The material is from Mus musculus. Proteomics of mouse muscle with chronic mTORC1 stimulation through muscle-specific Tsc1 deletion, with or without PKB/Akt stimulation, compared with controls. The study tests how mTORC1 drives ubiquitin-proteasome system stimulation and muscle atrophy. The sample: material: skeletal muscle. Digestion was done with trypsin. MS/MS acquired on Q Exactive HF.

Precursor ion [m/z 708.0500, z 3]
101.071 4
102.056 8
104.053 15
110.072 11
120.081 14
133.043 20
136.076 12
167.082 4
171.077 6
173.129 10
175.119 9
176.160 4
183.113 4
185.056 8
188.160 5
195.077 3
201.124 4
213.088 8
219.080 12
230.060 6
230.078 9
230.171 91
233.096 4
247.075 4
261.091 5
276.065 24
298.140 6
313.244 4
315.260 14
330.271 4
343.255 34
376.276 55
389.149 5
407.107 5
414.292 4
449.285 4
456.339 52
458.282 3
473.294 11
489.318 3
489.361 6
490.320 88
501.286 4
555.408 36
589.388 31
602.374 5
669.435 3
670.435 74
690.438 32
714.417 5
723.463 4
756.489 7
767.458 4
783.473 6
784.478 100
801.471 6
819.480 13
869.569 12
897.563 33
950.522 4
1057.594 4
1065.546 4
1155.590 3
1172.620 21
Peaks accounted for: y1 +K(+229.16) at 376.28 | y2 +N at 490.32 | y3 +V at 589.39 | y4 +T at 690.44 | y5 +E at 819.48 | y6 +M at 950.52 | y7 +D at 1065.55 | b1 +(+229.16)-I at 343.26 | b2 +L at 456.34 | b3 +V at 555.41 | b4 +D at 670.44 | b5 +N at 784.48 | b6 +L at 897.56 | b7 +C(+57.02) at 1057.59 | b8 +D at 1172.62 | y2-NH3 at 473.29 | y5-H2O at 801.47 | b5-NH3 at 767.46 | b8-NH3 at 1155.59 | a1 at 315.26 | a6 at 869.57 | internal TV-CO at 173.13 | internal TV-H2O at 183.11 | internal TV at 201.12 | internal DM-CO at 219.08 | internal DN at 230.08 | internal ME-CO at 233.10 | internal DM at 247.08 | internal ME at 261.09 | internal C(+57.02)D at 276.07 | internal LC(+57.02)D at 389.15 | internal C(+57.02)DM at 407.11 | imm(E) at 102.06 | imm(M) at 104.05 | imm(C(cam)) at 133.04 | cleaved tag at 230.17
Top candidate: (+229.16)-ILVDNLC(+57.02)DMETVNK(+229.16), firm, 99%
PTMs: a TMT 6/10/11-plex tag on the N-terminus, carbamidomethylation on C7 and a TMT 6/10/11-plex tag on K14
Formula: C85[13C]8H158N20[15N]2O29S2
Calculated mass: 2121.1216 Da
Error: +3.1 ppm
Intensity explained: 84%
Backbone bonds with an ion: 13 of 13
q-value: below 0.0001